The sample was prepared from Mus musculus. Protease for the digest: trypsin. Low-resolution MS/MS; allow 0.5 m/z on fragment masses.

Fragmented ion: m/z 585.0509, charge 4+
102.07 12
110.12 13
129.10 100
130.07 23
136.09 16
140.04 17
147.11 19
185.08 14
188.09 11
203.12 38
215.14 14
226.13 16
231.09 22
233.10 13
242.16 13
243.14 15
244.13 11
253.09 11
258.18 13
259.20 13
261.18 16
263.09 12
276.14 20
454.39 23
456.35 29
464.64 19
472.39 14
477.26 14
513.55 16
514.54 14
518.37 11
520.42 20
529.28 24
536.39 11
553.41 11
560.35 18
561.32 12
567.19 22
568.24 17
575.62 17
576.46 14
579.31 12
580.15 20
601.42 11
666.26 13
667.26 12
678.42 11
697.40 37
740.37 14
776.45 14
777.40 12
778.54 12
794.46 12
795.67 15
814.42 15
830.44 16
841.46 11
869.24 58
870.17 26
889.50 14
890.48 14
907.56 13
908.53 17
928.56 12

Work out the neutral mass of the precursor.
First m/z − 1.00728, then × 4: 2336.174 Da.

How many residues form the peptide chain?
Peptide length = 19 residues.

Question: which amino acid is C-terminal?
Lysine, i.e. K.

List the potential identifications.
TEELKPQVEEKHLEELEEK
How sure: 99%
Competing matches: n/a

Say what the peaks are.
147.11 (y1 +K); 276.14 (y2 +E); 518.37 (y4 +LE); 776.45 (y6 +EE); 889.50 (y7 +L); 869.24 (y14²⁺); 231.09 (b2 +TE); 601.42 (b5 +ELK); 129.10 (y1-H2O); 258.18 (y2-H2O); 907.56 (b8-H2O); 203.12 (a2); 110.12 (imm H)

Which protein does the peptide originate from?
Ras GTPase-activating protein-binding protein 2 (G3bp2, P97379), residues 206 to 224.

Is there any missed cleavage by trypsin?
Yes, 1; the enzyme did not cut after K11.

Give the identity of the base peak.
The peak at m/z 129.10 comes from y1-H2O, that is, the last residue (K), charge 1+ after loss of water.